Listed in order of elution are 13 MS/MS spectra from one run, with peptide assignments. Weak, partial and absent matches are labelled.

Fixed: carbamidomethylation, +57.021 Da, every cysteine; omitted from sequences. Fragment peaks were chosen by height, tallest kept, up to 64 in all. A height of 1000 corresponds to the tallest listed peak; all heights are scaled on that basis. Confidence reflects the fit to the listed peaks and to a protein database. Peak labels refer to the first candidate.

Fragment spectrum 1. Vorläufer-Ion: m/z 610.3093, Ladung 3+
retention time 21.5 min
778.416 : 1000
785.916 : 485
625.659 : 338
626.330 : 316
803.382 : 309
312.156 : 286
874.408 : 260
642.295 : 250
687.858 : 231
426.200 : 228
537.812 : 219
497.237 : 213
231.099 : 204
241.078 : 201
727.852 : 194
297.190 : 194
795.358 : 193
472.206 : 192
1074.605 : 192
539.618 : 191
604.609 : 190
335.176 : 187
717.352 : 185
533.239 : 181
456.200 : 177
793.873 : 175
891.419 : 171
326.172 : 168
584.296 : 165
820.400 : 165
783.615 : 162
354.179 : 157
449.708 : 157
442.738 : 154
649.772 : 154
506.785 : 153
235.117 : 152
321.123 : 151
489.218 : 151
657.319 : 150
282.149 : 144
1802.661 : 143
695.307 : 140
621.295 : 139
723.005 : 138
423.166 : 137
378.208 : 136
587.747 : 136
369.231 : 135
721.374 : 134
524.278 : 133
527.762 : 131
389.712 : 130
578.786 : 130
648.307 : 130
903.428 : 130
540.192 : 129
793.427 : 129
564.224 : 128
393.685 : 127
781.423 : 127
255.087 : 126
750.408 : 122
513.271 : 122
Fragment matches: 513.271 is y5 | 778.416 is y8 | 389.712 is y8^2 | 1074.605 is y11 | 537.812 is y11^2 | 687.858 is y14^2 | 785.916 is y16^2 | 524.278 is y16^3 | 241.078 is b2-18 | 231.099 is a2 | 297.190 is int PAK | 312.156 is int PVD | 326.172 is int EPV | 497.237 is int PVDNA
Proposed sequence: EEPVDNAPAKPAPSGPPR
Confidence: 90%
Modified residues: none
Molecular formula: C79H125N23O27
Calculated mass: 1827.9115 Da

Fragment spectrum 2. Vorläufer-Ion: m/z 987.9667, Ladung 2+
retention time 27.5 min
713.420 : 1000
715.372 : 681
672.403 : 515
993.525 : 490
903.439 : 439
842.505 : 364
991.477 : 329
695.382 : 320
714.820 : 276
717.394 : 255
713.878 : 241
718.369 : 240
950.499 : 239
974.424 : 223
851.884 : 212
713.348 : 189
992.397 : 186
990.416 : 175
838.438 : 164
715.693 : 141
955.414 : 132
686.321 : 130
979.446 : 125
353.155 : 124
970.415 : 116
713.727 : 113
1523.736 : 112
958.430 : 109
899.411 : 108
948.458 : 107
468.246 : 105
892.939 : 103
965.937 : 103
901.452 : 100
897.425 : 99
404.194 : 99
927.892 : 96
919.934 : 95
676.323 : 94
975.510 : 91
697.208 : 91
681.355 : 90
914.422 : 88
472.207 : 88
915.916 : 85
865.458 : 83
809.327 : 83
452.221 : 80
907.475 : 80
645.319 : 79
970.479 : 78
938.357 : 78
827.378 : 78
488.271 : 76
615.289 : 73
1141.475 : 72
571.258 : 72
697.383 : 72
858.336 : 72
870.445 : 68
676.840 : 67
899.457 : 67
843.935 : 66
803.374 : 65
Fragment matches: 914.422 is y9 | 645.319 is y12^2 | 1523.736 is y14 | 353.155 is b3 | 452.221 is b4 | 615.289 is b5 | 686.321 is b6 | 803.374 is y15-17^2 | 676.323 is b12-18^2 | 979.446 is parent-17^2
Proposed sequence: NTHVYAFVEHGNDLGSSK
Confidence: 90%
Modified residues: none
Molecular formula: C86H127N25O29
Calculated mass: 1973.9232 Da

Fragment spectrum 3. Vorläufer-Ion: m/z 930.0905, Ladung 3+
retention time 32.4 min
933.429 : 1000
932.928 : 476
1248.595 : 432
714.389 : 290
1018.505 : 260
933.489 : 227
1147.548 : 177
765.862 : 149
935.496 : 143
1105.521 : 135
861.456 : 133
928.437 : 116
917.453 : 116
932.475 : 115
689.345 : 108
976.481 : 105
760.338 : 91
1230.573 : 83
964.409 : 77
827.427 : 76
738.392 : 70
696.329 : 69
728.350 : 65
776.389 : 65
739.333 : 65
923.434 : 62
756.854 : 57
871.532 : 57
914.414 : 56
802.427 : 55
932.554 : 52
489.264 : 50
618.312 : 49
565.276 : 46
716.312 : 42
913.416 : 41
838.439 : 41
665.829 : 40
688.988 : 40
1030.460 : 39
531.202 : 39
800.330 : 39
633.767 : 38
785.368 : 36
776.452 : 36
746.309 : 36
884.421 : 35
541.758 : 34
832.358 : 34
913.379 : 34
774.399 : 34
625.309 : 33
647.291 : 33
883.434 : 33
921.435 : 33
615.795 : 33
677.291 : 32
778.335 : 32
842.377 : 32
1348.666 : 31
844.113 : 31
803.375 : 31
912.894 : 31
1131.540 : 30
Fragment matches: 714.389 is y6 | 861.456 is y7 | 976.481 is y8 | 1105.521 is y9 | 842.377 is b16^2 | 964.409 is b18^2
Proposed sequence: SSSTSKPSVTQSDNNYEDFPNSQIR
Confidence: 60%

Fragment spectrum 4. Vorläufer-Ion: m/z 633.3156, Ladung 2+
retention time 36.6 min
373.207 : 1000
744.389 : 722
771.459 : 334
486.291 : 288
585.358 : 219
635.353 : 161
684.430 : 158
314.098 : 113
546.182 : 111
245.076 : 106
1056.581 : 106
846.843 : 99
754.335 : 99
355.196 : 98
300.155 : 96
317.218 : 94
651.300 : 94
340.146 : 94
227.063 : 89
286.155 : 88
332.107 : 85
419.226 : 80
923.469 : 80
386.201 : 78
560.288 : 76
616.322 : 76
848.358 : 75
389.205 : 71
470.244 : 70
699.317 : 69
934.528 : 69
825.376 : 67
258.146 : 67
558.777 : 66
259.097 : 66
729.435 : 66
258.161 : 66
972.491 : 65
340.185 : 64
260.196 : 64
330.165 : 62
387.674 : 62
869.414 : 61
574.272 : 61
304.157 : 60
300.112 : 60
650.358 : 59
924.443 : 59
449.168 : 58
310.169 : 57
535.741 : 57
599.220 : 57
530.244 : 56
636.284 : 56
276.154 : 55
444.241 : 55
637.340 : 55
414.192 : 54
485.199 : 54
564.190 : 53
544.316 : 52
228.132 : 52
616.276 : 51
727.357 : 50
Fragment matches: 276.154 is y2 | 373.207 is y3 | 486.291 is y4 | 585.358 is y5 | 684.430 is y6 | 771.459 is y7 | 934.528 is y8 | 245.076 is b2 | 332.107 is b3 | 258.146 is y2-18 | 355.196 is y3-18 | 227.063 is b2-18 | 314.098 is b3-18 | 564.190 is b5-18 | 340.185 is int LPE
Proposed sequence: EDSYSVVLPEK
Confidence: 99%
Modified residues: none
Molecular formula: C56H88N12O21
Calculated mass: 1264.6187 Da

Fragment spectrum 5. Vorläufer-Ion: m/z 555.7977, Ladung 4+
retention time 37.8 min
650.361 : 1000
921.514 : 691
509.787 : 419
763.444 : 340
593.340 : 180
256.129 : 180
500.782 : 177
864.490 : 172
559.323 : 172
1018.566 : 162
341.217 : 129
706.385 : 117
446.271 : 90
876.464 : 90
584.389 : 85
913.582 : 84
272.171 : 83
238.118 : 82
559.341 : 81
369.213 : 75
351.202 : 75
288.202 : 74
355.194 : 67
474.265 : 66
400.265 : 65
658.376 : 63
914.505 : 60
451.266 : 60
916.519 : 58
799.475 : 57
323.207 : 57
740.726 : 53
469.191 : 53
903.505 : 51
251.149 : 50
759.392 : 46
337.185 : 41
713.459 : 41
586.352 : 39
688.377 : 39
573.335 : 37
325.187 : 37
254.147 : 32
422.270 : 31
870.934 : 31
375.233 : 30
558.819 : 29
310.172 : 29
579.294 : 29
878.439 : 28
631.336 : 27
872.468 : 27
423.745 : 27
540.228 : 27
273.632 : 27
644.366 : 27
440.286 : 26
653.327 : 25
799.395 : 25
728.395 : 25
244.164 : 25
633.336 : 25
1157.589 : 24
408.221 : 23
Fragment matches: 272.171 is y2 | 400.265 is y3 | 584.389 is y5 | 799.475 is y7 | 914.505 is y8 | 1157.589 is y10 | 579.294 is y10^2 | 451.266 is b4 | 325.187 is b6^2 | 706.385 is b7 | 916.519 is b9 | 876.464 is y16-18^2 | 688.377 is b7-18 | 740.726 is parent^3
Proposed sequence: TVLHPTGPLFDQDSQALKPR
Confidence: 90%
Modified residues: none
Molecular formula: C99H158N28O30
Calculated mass: 2219.1699 Da

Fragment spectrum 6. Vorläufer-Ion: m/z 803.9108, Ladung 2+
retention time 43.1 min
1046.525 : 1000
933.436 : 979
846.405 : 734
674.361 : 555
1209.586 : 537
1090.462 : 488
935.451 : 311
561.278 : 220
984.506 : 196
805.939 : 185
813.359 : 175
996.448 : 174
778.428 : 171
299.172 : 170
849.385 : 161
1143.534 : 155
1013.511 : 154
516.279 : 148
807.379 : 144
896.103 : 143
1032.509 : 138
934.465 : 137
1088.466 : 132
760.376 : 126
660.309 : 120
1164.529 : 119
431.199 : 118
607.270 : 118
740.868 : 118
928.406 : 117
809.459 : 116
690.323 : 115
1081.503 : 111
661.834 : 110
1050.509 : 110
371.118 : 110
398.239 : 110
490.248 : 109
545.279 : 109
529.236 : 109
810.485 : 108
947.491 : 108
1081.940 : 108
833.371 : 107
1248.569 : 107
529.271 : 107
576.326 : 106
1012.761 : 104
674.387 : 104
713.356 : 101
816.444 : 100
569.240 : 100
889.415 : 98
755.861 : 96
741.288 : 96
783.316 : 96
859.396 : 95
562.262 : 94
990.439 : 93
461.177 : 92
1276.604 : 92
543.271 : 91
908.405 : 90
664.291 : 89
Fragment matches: 561.278 is y6 | 674.361 is y7 | 846.405 is y9 | 933.436 is y10 | 1046.525 is y11 | 1209.586 is y12 | 398.239 is b4 | 674.387 is b6 | 543.271 is y6-18 | 299.172 is int GLQ
Proposed sequence: VGLQYLSGDISGGNAR
Confidence: 90%
Modified residues: none
Molecular formula: C68H111N21O24
Calculated mass: 1605.8111 Da

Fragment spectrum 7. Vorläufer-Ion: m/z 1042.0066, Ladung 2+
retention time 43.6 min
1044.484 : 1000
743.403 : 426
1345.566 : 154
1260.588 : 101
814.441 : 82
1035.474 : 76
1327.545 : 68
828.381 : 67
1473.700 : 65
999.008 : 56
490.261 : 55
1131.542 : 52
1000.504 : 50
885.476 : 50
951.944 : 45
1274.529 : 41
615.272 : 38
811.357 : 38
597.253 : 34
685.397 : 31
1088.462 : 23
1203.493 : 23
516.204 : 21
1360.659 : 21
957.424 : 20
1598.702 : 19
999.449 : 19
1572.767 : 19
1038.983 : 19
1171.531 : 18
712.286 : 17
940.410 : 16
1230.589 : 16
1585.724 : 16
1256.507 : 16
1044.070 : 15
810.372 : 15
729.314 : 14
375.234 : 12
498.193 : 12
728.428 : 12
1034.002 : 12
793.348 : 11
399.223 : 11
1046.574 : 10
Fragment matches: 999.449 is y8 | 1171.531 is y10 | 1585.724 is y15 | 399.223 is b4 | 615.272 is y5-17
Proposed sequence: GEIVVGGNSVTAGYFNNQEK
Confidence: 60%

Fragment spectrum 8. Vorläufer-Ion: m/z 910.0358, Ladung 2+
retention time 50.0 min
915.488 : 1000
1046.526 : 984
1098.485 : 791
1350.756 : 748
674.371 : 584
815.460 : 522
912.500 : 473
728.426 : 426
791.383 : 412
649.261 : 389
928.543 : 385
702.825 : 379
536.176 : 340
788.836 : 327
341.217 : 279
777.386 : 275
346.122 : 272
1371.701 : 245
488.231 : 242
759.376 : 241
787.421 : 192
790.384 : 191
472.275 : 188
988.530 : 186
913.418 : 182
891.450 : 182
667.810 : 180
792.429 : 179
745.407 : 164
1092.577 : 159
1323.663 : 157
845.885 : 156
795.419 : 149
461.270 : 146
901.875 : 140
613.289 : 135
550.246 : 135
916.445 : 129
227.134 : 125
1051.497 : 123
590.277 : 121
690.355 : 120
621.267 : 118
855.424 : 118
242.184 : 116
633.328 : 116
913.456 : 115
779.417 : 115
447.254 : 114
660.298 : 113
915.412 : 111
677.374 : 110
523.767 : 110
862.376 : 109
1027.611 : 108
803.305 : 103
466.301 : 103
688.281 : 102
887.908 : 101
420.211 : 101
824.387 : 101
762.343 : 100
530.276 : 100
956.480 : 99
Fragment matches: 472.275 is y4 | 1350.756 is y12 | 341.217 is b3
Proposed sequence: LNLKPVAQLLEQPEVK
Confidence: 60%

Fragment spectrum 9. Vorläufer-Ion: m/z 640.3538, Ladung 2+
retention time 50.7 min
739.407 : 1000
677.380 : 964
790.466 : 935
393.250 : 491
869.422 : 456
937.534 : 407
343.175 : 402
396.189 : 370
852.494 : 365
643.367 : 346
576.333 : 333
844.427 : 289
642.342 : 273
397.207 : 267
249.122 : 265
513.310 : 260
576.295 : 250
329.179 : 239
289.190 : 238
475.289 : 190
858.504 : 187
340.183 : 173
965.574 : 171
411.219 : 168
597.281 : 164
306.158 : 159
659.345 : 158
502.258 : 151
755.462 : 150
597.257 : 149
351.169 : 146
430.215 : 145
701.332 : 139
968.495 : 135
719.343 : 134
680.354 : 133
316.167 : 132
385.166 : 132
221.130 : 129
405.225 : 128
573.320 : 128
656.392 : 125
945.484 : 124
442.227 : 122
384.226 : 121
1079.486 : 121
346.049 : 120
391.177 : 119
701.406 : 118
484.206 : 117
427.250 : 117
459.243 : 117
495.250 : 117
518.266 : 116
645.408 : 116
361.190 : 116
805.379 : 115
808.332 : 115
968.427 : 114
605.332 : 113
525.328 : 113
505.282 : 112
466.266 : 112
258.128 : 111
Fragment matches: 289.190 is y3 | 475.289 is y5 | 576.333 is y6 | 677.380 is y7 | 790.466 is y8 | 937.534 is y9 | 343.175 is b3 | 329.179 is int SVAA | 391.177 is int GWF
Proposed sequence: VGWFLTTSVAAK
Confidence: 99%
Modified residues: none
Molecular formula: C61H94N14O16
Calculated mass: 1278.6972 Da

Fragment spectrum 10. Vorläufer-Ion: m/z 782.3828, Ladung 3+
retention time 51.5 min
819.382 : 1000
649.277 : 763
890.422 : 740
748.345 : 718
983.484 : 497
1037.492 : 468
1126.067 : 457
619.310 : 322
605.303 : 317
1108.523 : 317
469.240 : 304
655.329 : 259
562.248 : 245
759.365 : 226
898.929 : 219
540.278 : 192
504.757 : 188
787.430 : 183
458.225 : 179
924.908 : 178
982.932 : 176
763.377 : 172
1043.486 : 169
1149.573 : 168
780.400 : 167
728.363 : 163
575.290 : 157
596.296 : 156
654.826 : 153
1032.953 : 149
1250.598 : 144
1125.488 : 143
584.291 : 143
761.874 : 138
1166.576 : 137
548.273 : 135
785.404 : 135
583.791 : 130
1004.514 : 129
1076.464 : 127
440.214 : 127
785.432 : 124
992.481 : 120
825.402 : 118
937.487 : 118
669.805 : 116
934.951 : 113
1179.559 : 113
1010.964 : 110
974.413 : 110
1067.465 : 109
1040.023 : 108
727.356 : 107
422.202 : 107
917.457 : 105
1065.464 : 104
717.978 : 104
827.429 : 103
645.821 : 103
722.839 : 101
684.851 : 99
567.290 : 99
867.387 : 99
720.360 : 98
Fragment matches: 562.248 is y4 | 649.277 is y5 | 748.345 is y6 | 819.382 is y7 | 890.422 is y8 | 1037.492 is y9 | 1108.523 is y10 | 1179.559 is y11 | 1250.598 is y12 | 458.225 is b5 | 1166.576 is b12 | 440.214 is b5-18 | 567.290 is int PINQN
Proposed sequence: SAPTTPINQNAAAAFAAVSEEER
Confidence: 90%
Modified residues: none
Molecular formula: C99H157N29O37
Calculated mass: 2344.1295 Da

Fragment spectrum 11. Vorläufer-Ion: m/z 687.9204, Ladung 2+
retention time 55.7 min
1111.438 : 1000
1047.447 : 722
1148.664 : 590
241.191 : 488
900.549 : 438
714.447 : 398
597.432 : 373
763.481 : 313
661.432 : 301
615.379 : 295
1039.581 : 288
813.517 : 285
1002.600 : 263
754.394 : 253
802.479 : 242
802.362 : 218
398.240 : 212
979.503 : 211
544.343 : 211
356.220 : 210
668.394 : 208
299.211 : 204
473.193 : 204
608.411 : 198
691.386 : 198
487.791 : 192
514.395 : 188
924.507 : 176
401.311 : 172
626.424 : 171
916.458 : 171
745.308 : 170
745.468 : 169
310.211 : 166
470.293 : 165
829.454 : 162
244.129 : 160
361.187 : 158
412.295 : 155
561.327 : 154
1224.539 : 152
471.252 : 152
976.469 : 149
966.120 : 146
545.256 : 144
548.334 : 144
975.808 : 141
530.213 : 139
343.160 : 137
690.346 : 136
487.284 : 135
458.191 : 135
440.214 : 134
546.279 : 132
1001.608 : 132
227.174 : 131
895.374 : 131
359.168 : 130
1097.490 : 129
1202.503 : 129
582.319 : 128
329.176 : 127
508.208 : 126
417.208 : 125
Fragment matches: 544.343 is y6 | 615.379 is y7 | 714.447 is y8 | 813.517 is y9 | 900.549 is y10 | 1148.664 is y12 | 227.174 is b2 | 470.293 is y5-17
Proposed sequence: IIFTSVVAGGIIGK
Confidence: 99%
Modified residues: none
Molecular formula: C65H111N15O17
Calculated mass: 1373.8282 Da

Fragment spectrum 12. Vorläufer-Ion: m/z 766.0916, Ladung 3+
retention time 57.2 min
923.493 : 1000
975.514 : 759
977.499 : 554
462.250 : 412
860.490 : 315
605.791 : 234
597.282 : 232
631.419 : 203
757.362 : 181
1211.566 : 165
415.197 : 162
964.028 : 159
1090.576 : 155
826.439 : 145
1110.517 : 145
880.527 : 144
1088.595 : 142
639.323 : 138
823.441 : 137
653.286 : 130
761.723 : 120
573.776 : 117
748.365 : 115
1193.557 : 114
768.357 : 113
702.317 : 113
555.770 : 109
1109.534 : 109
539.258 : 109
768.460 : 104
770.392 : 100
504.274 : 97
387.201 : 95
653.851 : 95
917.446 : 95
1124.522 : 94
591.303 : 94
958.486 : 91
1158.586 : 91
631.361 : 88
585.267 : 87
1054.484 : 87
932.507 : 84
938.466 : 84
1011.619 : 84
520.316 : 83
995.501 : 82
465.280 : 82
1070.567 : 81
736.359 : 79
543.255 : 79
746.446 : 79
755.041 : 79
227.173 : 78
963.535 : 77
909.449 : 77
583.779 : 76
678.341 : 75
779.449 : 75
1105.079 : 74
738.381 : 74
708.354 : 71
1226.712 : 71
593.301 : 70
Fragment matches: 826.439 is y8 | 923.493 is y9 | 462.250 is y9^2 | 1070.567 is y10 | 963.535 is y18^2 | 1011.619 is b9 | 1226.712 is b11 | 880.527 is b8-18 | 593.301 is int PSASHI | 964.028 is y18^2 M+1
Proposed sequence: ELKPLLGFLQSFPSASHISPK
Confidence: 90%
Modified residues: none
Molecular formula: C108H170N26O29
Calculated mass: 2295.2627 Da

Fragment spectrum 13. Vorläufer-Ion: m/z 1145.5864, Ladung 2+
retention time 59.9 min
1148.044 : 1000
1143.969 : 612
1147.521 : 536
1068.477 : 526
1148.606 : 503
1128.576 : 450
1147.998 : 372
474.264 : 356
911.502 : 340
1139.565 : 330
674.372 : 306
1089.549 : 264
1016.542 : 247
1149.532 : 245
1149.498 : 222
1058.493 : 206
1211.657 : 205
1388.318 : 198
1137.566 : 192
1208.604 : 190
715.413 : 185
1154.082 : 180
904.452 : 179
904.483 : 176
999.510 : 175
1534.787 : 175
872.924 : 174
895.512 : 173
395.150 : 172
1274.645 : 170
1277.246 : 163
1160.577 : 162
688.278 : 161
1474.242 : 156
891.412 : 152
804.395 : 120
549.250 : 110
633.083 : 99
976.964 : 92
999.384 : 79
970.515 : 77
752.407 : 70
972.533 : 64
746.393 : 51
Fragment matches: 474.264 is y4 | 715.413 is y6 | 1089.549 is y10 | 1160.577 is y11 | 1274.645 is y12 | 1534.787 is y14 | 1016.542 is b9 | 999.510 is b9-17
Proposed sequence: ALQINSEFLNAADSTQIALDR
Confidence: 90%
Modified residues: none
Molecular formula: C98H160N28O35
Calculated mass: 2289.1601 Da

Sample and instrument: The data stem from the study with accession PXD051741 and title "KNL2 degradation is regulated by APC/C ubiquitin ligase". Derived from Arabidopsis thaliana. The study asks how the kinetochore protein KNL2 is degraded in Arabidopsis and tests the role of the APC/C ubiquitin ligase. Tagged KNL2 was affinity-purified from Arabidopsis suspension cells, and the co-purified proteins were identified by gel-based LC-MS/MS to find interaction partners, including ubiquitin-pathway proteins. The digesting enzyme was trypsin. Which instrument? maXis.